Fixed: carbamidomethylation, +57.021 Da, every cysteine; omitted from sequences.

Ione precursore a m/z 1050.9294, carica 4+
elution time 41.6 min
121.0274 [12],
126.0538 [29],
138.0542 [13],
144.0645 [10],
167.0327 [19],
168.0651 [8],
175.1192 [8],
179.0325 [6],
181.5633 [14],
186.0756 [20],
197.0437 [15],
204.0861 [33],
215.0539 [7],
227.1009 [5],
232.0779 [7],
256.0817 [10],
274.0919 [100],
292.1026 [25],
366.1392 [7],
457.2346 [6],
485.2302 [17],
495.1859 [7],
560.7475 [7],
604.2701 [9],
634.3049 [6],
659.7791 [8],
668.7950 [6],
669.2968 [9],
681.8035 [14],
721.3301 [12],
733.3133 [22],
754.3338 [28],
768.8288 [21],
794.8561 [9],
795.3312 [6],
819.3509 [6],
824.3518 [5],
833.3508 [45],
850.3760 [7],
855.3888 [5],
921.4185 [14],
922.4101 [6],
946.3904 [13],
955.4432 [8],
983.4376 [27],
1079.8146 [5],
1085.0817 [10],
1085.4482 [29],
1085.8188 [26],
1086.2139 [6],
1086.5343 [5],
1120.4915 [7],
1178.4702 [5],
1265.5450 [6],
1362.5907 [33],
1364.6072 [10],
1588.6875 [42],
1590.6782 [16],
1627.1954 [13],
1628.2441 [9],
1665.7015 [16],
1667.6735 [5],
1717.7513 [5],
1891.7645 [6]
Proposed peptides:
#1 RCPAPGDTQHSEEAEPEPSQEAESGSWER with O-linked sugar of composition HexNAc1Hex1NeuAc2 (+947.323 Da); the site is not settled, fairly high
Precursor neutral mass: 4199.688 Da
Annotated peaks:
ox HexNAc fragment	138.0542
ox HexNAc fragment	144.0645
ox HexNAc-2H2O	168.0651
y(1)	175.1192
ox HexNAc-H2O	186.0756
ox HexNAc	204.0861
ox NeuAc-H2O	274.0919
ox NeuAc	292.1026
ox HexHexNAc	366.1392
a(4)	457.2346
b(4)	485.2302
b(10)²⁺	560.7475
b(11)²⁺	604.2701
y(5)	634.3049
b(12)-H2O²⁺	659.7791
b(12)²⁺	668.7950
b(12)²⁺ iso1	669.2968
y(12)²⁺	681.8035
y(6)	721.3301
b(13)²⁺	733.3133
b(7)	754.3338
b(14)²⁺	768.8288
y(14)²⁺	794.8561
b(15)-H2O²⁺	824.3518
b(15)²⁺	833.3508
y(7)	850.3760
b(8)	855.3888
y(8)	921.4185
b(17)²⁺	946.3904
a(9)	955.4432
b(9)	983.4376
b(10)	1120.4915
y(11)	1265.5450
y(12)	1362.5907
y(14)	1588.6875
Y0²⁺	1627.1954
b(15)	1665.7015
y(15)	1717.7513
b(17)	1891.7645

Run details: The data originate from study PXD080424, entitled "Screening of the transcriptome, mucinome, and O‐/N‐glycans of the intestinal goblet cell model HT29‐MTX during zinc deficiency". The biological source of the sample is Homo sapiens. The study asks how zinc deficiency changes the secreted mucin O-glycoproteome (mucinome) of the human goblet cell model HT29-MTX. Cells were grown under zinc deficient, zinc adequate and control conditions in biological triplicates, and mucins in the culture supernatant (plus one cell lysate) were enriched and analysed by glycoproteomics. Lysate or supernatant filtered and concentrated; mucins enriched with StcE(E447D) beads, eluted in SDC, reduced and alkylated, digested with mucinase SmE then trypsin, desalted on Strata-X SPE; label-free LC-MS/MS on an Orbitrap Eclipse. The protein sample was treated with trypsin for digestion. The mass spectrometer used was Orbitrap Eclipse, with HCD as the fragmentation method.